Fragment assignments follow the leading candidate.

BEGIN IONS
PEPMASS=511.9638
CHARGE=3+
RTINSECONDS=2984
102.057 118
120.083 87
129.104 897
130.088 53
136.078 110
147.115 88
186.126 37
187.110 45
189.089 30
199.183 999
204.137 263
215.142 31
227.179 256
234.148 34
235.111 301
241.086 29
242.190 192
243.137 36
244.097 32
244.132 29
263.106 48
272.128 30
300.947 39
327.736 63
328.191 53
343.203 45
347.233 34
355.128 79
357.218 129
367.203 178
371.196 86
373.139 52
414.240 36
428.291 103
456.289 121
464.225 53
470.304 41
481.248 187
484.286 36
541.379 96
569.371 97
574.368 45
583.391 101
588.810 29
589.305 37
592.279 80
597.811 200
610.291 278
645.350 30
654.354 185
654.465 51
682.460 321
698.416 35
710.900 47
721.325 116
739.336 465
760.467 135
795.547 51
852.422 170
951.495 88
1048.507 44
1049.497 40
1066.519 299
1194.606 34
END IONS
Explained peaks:
a2+	199.183
y1-H2O+	129.104
y6+	739.336
b6+	682.460
y9+	1066.519
y5+	610.291
y2+	204.137
b2+	227.179
y10++	597.811
int. LK	242.190
y4+	481.248
y11++	654.354
y3+	367.203
y7+	852.422
int. LKD	357.218
int. LKDV	456.289
immonium E	102.057
y6-H2O+	721.325
immonium Y	136.078
b5+	583.391
y8+	951.495
y1+	147.115
y5-H2O+	592.279
int. EEN-H2O	355.128
y1-NH3+	130.088
int. DVL	328.191
y4-NH3+	464.225
int. EEN	373.139
a6+	654.465
b7+	795.547
y12++	710.900
int. KDV	343.203
y2-NH3+	187.110
y9-H2O+	1048.507
int. ILKD	470.304
y9-NH3+	1049.497
y2-H2O+	186.126
int. LE	243.137
y10+	1194.606
int. EN	244.097
int. LE-CO	215.142
y11-H2O++	645.350
int. KD	244.132
y10-H2O++	588.810
Proposed peptide: LILKDVLEENYGK
P(correct): 0.99
Runners-up: n/a
Modifications: none
Error: +16.0 ppm
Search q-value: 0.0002
From protein: Foldase protein PrsA (prsA, A0AAW8RA13)
Protein positions: 54-66
Neutral mass: 1532.870 Da
Stretches of unproven order: none

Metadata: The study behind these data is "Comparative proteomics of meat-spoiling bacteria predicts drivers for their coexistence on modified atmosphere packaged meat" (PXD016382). The sample: material: bacterial cells; medium: meat simulation medium; time: exponential growth phase. The protein sample was treated with trypsin for digestion. Instrument used: Q Exactive HF-X. Fragmentation used: HCD.